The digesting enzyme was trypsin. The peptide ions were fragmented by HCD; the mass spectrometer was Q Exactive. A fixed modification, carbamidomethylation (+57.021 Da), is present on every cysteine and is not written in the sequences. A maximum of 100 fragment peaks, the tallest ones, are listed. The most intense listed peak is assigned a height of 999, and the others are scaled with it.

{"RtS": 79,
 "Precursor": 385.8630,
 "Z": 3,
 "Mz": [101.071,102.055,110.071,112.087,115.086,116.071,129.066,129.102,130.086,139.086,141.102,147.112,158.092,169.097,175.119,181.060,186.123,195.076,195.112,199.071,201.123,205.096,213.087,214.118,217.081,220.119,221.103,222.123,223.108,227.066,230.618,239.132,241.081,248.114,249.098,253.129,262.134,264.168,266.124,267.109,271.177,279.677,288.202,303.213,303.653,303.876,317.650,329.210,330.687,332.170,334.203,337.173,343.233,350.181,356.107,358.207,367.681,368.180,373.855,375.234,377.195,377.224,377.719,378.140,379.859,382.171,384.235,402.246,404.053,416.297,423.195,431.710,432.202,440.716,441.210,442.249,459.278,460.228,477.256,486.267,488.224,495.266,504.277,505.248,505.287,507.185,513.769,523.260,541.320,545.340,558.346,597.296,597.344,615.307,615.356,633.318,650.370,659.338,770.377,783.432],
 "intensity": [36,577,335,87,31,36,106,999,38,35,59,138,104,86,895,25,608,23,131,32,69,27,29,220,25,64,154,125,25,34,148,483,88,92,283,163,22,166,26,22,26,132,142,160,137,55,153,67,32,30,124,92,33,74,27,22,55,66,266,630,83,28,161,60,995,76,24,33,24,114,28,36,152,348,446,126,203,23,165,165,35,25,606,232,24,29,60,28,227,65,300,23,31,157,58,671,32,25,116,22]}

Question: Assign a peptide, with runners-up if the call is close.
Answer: EKQHEESLR (prob. 0.99)

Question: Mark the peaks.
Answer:
101.07 imm. Q
102.06 a1
110.07 imm. H
112.09 imm. R-NH3
158.09 y1-NH3
175.12 y1
199.07 int. ES-H2O
201.12 int. SL
217.08 int. ES
249.10 int. HE-H2O
253.13 b4-H2O++
262.13 b4++
266.12 int. QH
267.11 int. HE
271.18 y2-NH3
288.20 y2
317.65 b5-H2O++
358.21 a3
375.23 y3
379.86 prec-H2O+++
382.17 b6-H2O++
440.72 y7-H2O++
441.21 y7-NH3++
486.27 y4-H2O
495.27 a4
504.28 y4
505.25 b4-H2O
513.77 y8++
523.26 b4
615.31 y5-H2O
633.32 y5
770.38 y6